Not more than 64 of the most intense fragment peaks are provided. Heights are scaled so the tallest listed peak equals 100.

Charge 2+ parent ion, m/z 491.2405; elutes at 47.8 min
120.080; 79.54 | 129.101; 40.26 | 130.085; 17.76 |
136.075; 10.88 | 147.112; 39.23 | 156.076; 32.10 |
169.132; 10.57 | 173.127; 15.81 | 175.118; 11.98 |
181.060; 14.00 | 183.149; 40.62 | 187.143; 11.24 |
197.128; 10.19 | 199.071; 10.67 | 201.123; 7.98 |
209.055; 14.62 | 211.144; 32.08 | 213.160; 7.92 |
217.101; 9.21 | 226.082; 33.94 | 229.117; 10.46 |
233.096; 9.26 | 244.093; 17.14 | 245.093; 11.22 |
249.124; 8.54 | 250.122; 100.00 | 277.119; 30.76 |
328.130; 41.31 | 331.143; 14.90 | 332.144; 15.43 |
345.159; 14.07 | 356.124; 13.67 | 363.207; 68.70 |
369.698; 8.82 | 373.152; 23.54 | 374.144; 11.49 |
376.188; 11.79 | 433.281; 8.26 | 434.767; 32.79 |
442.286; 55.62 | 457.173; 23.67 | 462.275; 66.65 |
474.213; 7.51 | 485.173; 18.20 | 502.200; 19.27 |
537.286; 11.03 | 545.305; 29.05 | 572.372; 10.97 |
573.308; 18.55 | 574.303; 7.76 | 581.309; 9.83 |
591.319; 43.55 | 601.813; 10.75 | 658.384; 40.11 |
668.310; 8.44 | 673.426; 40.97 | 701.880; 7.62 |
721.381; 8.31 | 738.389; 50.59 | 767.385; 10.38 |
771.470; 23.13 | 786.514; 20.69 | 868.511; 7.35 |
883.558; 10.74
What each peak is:
- y1 +K, 147.112
- y2 +C, 250.122
- y3 +L, 363.207
- y4 +V, 462.275
- y5 +E, 591.319
- y6 +F, 738.389
- y6++, 369.698
- b2 +EN, 244.093
- y1-H2O, 129.101
- y1-NH3, 130.085
- y2-NH3, 233.096
- y5-H2O, 573.308
- b2-H2O, 226.082
- b3-H2O, 373.152
- b4-H2O, 502.200
- EV-CO internal, 201.123
- VL internal, 213.160
- LC internal, 217.101
- EV internal, 229.117
- FE-CO internal, 249.124
- FE internal, 277.119
- FEV internal, 376.188
- imm F, 120.080
Rank 1: ENFEVLCK
How sure: almost certain
Mods: none
Monoisotopic mass: 980.4637 Da
Mass error: +2.8 ppm
Bond coverage: 6 of 7
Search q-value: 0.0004
Source protein: Serotransferrin (TF, Q29443)
Measured neutral mass: 980.466 Da

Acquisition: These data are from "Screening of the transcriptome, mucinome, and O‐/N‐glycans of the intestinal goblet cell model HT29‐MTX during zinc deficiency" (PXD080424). This one is from Homo sapiens. Protein digestion was performed with trypsin. Mass spectrometer Orbitrap Eclipse, fragmentation HCD.